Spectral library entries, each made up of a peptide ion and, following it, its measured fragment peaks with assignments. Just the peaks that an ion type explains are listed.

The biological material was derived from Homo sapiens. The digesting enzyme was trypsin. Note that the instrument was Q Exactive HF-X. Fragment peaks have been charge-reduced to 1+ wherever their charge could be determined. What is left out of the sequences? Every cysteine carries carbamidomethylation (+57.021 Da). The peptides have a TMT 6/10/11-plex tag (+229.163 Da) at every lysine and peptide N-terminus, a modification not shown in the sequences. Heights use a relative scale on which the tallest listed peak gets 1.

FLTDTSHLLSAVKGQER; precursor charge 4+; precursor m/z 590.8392
mz 102.055 intensity 0.08 imm. E
mz 110.072 intensity 1.00 imm. H
mz 120.081 intensity 0.42 imm. F
mz 175.119 intensity 0.23 y1
mz 223.156 intensity 0.07 HL-CO internal
mz 225.099 intensity 0.04 SH internal
mz 230.171 intensity 0.46 whole tag
mz 251.151 intensity 0.06 HL internal
mz 377.240 intensity 0.11 b1
mz 490.324 intensity 0.11 b2
mz 508.807 intensity 0.05 y7 2+
mz 706.399 intensity 0.27 b4
mz 807.447 intensity 0.09 b5
mz 866.484 intensity 0.05 a6
mz 876.469 intensity 0.13 b6-H2O
mz 894.480 intensity 0.21 b6
mz 1003.543 intensity 0.07 a7
mz 1013.529 intensity 0.05 b7-H2O
mz 1031.539 intensity 0.06 b7
mz 1103.640 intensity 0.28 y8
mz 1216.725 intensity 0.51 y9
mz 1329.809 intensity 0.35 y10
mz 1466.868 intensity 0.05 y11
Probability: 99%

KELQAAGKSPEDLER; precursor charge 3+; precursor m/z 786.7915
mz 175.119 intensity 0.14 y1
mz 230.171 intensity 0.11 whole tag
mz 417.247 intensity 0.15 y3
mz 532.274 intensity 0.03 y4
mz 587.430 intensity 0.03 b1
mz 688.477 intensity 0.01 a2
mz 716.472 intensity 0.05 b2
mz 758.370 intensity 0.03 y6
mz 829.556 intensity 0.03 b3
mz 845.403 intensity 0.02 y7
mz 929.620 intensity 0.02 a4
mz 957.615 intensity 0.06 b4
mz 1000.658 intensity 0.01 a5
mz 1028.652 intensity 0.04 b5
mz 1099.691 intensity 0.03 b6
mz 1259.682 intensity 0.03 y9
mz 1330.718 intensity 0.03 y10
mz 1485.976 intensity 0.01 a8
mz 1513.969 intensity 0.04 b8
mz 1601.000 intensity 0.02 b9
mz 1642.901 intensity 0.02 y13
mz 1827.097 intensity 0.02 b11
mz 1942.126 intensity 0.18 b12
mz 2184.247 intensity 0.02 b14
mz 2358.366 intensity 1.00 precursor
Probability: 99%

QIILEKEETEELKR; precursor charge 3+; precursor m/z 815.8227
mz 175.119 intensity 0.09 y1
mz 230.171 intensity 0.20 whole tag
mz 330.235 intensity 0.04 a1
mz 358.230 intensity 0.13 b1
mz 443.319 intensity 0.02 a2
mz 471.314 intensity 0.07 b2
mz 584.398 intensity 0.05 b3
mz 645.463 intensity 0.03 y3
mz 697.482 intensity 0.02 b4
mz 774.505 intensity 0.04 y4
mz 810.156 intensity 0.02 precursor-NH3 3+
mz 826.526 intensity 0.02 b5
mz 903.550 intensity 0.01 y5
mz 1004.596 intensity 0.05 y6
mz 1133.639 intensity 0.03 y7
mz 1183.786 intensity 0.01 b6
mz 1262.682 intensity 0.01 y8
mz 1312.827 intensity 0.02 b7
mz 1441.870 intensity 0.02 b8
mz 1671.960 intensity 0.01 b10
mz 1748.983 intensity 0.02 y10
mz 1801.007 intensity 0.02 b11
mz 1862.068 intensity 0.04 y11
mz 1975.153 intensity 0.05 y12
mz 2088.237 intensity 0.06 y13
mz 2445.462 intensity 1.00 precursor
Probability: 99%

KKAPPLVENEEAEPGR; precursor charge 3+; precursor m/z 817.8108
mz 102.055 intensity 0.01 imm. E
mz 112.087 intensity 0.01 imm. R-NH3
mz 155.082 intensity 0.01 PG internal
mz 158.093 intensity 0.02 y1-NH3
mz 175.119 intensity 0.07 y1
mz 215.114 intensity 0.01 y2-NH3
mz 230.171 intensity 0.15 whole tag
mz 312.168 intensity 0.09 y3-NH3
mz 329.194 intensity 0.28 y3
mz 458.237 intensity 0.01 y4
mz 529.274 intensity 0.07 y5
mz 587.430 intensity 0.03 b1
mz 658.318 intensity 0.03 y6
mz 787.361 intensity 0.01 y7
mz 884.375 intensity 0.01 y8-NH3
mz 901.404 intensity 0.05 y8
mz 916.694 intensity 0.06 a2
mz 944.689 intensity 0.11 b2
mz 987.731 intensity 0.22 a3
mz 1015.726 intensity 0.27 b3
mz 1030.447 intensity 0.04 y9
mz 1084.785 intensity 0.01 a4
mz 1112.778 intensity 0.05 b4
mz 1129.516 intensity 0.05 y10
mz 1242.597 intensity 0.02 y11
mz 1294.922 intensity 0.09 a6
mz 1322.917 intensity 0.13 b6
mz 1339.651 intensity 0.06 y12
mz 1393.991 intensity 0.02 a7
mz 1419.689 intensity 0.01 y13-NH3
mz 1421.984 intensity 0.09 b7
mz 1436.707 intensity 0.17 y13
mz 1523.032 intensity 0.01 a8
mz 1551.028 intensity 0.07 b8
mz 1665.072 intensity 0.06 b9
mz 1766.119 intensity 0.01 a10
mz 1794.116 intensity 0.07 b10
mz 1895.161 intensity 0.01 a11
mz 1923.158 intensity 0.09 b11
mz 1994.197 intensity 0.05 b12
mz 2123.240 intensity 0.07 b13
mz 2451.425 intensity 1.00 precursor
Probability: 99%